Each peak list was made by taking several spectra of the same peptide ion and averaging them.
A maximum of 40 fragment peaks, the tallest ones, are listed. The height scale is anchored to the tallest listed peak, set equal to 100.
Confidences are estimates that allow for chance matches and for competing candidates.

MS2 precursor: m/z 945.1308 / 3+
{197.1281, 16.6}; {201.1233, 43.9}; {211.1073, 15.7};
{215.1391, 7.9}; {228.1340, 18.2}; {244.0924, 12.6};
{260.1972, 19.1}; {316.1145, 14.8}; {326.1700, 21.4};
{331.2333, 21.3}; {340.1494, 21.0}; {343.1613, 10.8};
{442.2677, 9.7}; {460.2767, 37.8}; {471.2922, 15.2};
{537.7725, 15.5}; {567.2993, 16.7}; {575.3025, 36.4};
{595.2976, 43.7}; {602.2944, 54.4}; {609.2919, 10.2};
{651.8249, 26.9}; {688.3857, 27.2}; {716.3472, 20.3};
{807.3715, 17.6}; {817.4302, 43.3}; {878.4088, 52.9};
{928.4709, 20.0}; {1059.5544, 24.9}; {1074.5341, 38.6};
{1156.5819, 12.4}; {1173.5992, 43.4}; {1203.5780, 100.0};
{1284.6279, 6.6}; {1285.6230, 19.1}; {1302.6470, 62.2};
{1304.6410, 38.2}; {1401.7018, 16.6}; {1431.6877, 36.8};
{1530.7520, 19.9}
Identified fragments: 260.1972 y2, 331.2333 y3, 460.2767 y4, 575.3025 y5, 688.3857 y6, 817.4302 y7, 1059.5544 y9, 595.2976 b5, 807.3715 b7, 878.4088 b8, 1074.5341 b10, 537.7725 b10²⁺, 1203.5780 b11, 602.2944 b11²⁺, 1302.6470 b12, 651.8249 b12²⁺, 1431.6877 b13, 716.3472 b13²⁺, 1530.7520 b14, 442.2677 y4-H2O, 1285.6230 y11-H2O, 1284.6279 b12-H2O, 567.2993 a5, 197.1281 PV internal, 316.1145 DEA internal, 326.1700 PVE internal, 609.2919 PDAPVE internal
Assignment: ASWLHPDAPVEVEVEN[Deamidated]LEELDEALK
Assignment confidence: 0.99
Also possible: none close
Modified residues: deamidation on N16 | Molecular formula: C126H193N29O45 | Calculated monoisotopic mass: 2832.3705 Da | Share of listed intensity explained: 75% | From protein: Nicotinate-nucleotide pyrophosphorylase [carboxylating] (nadC, P30011)

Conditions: Source organism: Escherichia coli. Fragmentation used: HCD.